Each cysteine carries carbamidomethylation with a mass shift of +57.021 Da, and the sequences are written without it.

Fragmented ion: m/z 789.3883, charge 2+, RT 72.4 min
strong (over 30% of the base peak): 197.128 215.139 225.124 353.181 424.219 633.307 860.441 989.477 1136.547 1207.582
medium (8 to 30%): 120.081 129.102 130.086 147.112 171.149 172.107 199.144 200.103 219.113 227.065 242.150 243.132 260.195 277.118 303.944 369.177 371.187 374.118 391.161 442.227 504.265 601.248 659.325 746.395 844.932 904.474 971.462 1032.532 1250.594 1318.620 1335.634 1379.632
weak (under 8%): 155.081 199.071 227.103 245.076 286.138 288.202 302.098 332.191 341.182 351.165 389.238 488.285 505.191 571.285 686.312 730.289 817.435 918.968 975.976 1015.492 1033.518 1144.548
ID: ELQAFENIEDEIK (high)
Modifications: none; Molecular formula: C69H108N16O26; Theoretical neutral mass: 1576.7621 Da; Matched intensity: 74%; Protein: Calsequestrin-1 (Casq1, O09165); Protein positions: 169-181; Organism: Mus musculus; Precursor neutral mass: 1576.762 Da; Residues whose order the peaks leave open: E1-L2
Peak assignments: {"120.08": "imm F", "129.10": "y1-H2O", "130.09": "y1-NH3", "147.11": "y1", "172.11": "QA-CO internal", "200.10": "QA internal", "215.14": "a2", "219.11": "AF internal", "225.12": "b2-H2O", "227.07": "ED-H2O internal", "242.15": "LQ internal", "243.13": "b2", "245.08": "ED internal", "260.20": "y2", "277.12": "FE internal", "353.18": "b3-H2O", "371.19": "b3", "374.12": "EDE internal", "389.24": "y3", "391.16": "FEN internal", "424.22": "b4-H2O", "442.23": "b4", "504.27": "y4", "571.29": "b5-H2O", "633.31": "y5", "659.33": "y11-H2O²⁺", "746.40": "y6", "860.44": "y7", "971.46": "y8-H2O", "989.48": "y8", "1136.55": "y9", "1207.58": "y10", "1318.62": "y11-NH3", "1335.63": "y11"}
Apparently also in the isolation window: VVESMQSTLDAEIR, 2+, precursor 789.39. Ions: b2 199.14, y2 288.20, y7 817.44, y8 904.47, y9 1032.53, y11 1250.59

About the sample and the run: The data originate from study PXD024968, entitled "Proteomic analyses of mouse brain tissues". The origin of the sample is Mus musculus. The peptides result from digestion with trypsin. Spectra were recorded on Q Exactive HF using HCD fragmentation.